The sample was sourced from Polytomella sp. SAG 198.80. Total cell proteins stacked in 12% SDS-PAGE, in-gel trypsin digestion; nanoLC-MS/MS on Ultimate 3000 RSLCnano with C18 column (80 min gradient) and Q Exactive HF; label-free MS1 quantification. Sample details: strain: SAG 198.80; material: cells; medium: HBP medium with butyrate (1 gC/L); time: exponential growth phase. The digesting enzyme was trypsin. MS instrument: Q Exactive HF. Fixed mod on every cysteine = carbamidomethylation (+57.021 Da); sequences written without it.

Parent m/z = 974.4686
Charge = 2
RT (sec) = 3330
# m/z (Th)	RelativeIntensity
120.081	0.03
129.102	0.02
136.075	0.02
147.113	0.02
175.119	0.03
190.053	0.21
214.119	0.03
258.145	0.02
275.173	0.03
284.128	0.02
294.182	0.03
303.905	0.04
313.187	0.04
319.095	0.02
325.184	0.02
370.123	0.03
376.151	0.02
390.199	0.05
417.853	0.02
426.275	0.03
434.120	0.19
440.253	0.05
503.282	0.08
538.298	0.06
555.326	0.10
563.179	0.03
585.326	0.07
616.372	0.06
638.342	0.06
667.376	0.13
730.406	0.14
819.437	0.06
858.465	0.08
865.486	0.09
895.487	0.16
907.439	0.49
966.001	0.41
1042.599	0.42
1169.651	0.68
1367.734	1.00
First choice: (ac)-M(ox)EDFPTPTLQNILDQK
P(correct): 99%
Chemical formula: C85H134N20O30S; Calculated mass: 1946.9295 Da; Precursor mass error: -3.5 ppm; Intensity explained: 58%; Backbone bonds with an ion: 12 of 15
Peak identities: 1367.734 (y12); 1169.651 (y10); 190.053 (b1); 434.120 (b3); 730.406 (y6); 667.376 (int PTLQNI); 858.465 (y7); 503.282 (y4); 585.326 (y10²⁺); 616.372 (y5); 390.199 (y3); 440.253 (int PTLQ); 563.179 (b4-H2O); 370.123 (b3-CH4SO); 275.173 (y2); 120.081 (immonium F); 129.102 (y1-H2O); 319.095 (b2); 258.145 (y2-NH3); 147.113 (y1)